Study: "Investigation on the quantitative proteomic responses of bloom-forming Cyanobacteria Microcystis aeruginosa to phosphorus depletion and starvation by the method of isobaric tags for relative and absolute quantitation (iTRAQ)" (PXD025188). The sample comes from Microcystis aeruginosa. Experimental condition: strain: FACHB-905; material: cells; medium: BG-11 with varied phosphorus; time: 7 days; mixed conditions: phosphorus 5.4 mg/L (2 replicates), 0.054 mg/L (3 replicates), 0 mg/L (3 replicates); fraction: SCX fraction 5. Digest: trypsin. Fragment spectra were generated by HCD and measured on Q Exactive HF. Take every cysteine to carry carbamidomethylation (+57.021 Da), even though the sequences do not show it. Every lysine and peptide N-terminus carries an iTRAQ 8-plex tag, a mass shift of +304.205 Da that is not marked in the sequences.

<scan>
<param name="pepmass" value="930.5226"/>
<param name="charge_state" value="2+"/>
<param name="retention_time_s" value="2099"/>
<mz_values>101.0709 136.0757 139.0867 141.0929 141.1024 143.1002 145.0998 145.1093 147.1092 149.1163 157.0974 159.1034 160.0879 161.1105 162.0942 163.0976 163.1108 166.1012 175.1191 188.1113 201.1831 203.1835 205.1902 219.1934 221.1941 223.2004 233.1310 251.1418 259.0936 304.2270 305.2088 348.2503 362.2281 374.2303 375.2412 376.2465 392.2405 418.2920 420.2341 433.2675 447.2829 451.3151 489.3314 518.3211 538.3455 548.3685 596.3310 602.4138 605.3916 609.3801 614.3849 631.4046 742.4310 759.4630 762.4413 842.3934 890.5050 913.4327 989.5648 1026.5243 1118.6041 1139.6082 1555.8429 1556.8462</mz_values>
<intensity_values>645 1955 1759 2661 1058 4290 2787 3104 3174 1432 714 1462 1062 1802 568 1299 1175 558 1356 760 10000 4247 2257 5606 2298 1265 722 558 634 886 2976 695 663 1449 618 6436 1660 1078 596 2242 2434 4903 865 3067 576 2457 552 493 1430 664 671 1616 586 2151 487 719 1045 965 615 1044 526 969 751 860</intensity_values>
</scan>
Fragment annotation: Q immonium (101.0709) | Y immonium (136.0757) | cleaved tag (305.2088) | a1 (348.2503) | b1 (376.2465) | b2 (447.2829) | y1 (451.3151) | b3 (518.3211) | y2 (614.3849) | b4 (631.4046) | y3 (742.4310) | b5 (759.4630) | b6 (890.5050) | b7 (989.5648) | b8 (1118.6041)
Match: AAALQMVEQYK
P(correct): 0.99
Molecular formula: C69[13C]14H138N20[15N]2O23S; Theoretical neutral mass: 1859.0436 Da; Precursor mass error: -7.0 ppm; Matched intensity: 27%; Bonds covered: 10 of 10; From protein: Tic22-like protein (MAE_38380, B0JPT6); Species: Microcystis aeruginosa; Measured neutral mass: 1859.031 Da; Residues whose order the peaks leave open: none